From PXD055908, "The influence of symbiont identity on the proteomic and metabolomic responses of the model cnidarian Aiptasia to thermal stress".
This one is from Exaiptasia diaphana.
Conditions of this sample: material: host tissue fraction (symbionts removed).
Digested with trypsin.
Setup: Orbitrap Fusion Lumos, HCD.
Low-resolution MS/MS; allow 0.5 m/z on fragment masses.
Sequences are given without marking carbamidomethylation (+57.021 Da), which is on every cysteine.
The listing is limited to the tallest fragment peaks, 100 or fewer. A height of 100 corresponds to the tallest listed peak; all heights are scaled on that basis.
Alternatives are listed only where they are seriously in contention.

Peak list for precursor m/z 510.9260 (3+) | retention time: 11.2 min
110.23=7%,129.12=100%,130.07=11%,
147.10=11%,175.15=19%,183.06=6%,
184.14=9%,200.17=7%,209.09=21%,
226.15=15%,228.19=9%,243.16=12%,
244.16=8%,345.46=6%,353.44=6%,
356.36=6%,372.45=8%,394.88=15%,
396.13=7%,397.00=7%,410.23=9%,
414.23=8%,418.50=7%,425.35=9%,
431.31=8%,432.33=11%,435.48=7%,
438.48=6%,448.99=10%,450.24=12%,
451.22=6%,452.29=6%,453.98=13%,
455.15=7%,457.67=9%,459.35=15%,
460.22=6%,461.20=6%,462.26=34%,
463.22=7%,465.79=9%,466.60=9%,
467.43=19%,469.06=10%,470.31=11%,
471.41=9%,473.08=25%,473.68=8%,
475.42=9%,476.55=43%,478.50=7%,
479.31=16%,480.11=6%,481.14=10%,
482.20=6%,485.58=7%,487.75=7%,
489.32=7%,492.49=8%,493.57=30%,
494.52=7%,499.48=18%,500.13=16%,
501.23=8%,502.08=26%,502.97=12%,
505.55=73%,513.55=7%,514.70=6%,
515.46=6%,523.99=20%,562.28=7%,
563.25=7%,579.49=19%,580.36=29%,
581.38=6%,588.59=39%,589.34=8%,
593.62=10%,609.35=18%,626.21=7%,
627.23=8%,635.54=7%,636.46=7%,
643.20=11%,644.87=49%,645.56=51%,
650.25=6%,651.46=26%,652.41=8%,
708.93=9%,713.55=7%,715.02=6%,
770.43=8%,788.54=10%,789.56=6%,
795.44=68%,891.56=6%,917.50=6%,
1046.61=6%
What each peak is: 175.15: y1; 580.36: y4; 651.46: y5; 788.54: y6; 394.88: y6++; 917.50: y7; 459.35: y7++; 1046.61: y8; 523.99: y8++; 588.59: y9++; 644.87: y10++; 708.93: y11++; 473.08: y11+++; 243.16: b2; 356.36: b3; 372.45: b6++; 476.55: b8++; 579.49: y9-H2O++; 226.15: b2-NH3; 110.23: immonium H; 581.38: y4 isotope; 652.41: y5 isotope; 789.56: y6 isotope
Hits: {"NKLEEEHANYKR": "99%"}
Monoisotopic mass: 1529.7587 Da | Intensity explained: 28% | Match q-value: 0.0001 | Precursor neutral mass: 1529.756 Da | Order not fixed by the main ion series: N9-K11